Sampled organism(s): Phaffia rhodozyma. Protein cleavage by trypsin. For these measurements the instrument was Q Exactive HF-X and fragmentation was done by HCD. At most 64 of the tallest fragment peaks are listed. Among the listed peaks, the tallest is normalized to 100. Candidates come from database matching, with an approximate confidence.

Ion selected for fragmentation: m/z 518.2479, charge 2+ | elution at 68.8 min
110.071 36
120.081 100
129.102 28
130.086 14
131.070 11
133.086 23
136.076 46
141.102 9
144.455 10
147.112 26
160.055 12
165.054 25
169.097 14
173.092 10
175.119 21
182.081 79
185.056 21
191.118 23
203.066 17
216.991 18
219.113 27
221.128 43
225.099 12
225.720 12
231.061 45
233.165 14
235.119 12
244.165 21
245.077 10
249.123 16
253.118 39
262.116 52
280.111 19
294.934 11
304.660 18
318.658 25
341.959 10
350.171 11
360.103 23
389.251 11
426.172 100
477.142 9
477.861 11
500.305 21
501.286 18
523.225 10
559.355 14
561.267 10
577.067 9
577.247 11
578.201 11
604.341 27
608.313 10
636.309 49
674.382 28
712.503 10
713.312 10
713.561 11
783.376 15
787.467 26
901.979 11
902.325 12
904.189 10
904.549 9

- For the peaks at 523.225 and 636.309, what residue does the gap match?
  The observed gap, 113.084, agrees with the residue mass of leucine or isoleucine (L/I), 113.084.

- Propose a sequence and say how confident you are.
  HSSNPLFAY (confidence 99%)

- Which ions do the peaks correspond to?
  110.071	immonium H
120.081	immonium F
136.076	immonium Y
182.081	y1+
225.099	b2+
253.118	y2+
262.116	b5++
318.658	b6++
426.172	b4+
523.225	b5+
608.313	a6+
636.309	b6+
783.376	b7+